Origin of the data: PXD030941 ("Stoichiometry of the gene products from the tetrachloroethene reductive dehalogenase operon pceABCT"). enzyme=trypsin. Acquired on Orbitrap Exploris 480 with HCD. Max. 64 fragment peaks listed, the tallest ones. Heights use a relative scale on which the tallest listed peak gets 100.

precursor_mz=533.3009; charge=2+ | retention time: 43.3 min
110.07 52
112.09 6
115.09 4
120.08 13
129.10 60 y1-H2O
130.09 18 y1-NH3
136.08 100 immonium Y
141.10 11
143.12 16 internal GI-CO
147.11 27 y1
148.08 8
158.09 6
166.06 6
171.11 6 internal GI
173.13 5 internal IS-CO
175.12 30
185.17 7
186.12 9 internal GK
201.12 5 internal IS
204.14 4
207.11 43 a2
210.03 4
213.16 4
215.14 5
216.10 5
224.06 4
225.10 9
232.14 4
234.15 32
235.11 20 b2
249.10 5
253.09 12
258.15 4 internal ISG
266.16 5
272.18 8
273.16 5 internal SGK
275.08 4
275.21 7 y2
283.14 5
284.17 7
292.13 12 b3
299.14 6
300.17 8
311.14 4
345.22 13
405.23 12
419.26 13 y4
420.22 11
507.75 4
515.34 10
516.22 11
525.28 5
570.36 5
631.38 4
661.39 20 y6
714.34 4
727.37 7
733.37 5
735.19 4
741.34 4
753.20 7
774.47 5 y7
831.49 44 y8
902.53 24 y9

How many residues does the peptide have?
10 amino acid residues.

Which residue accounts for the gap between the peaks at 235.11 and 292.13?
A gap of 57.02 fits glycine (G), residue mass 57.02.

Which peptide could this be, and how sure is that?
YAGIEISGKK, 0.99

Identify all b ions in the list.
b2 and b3.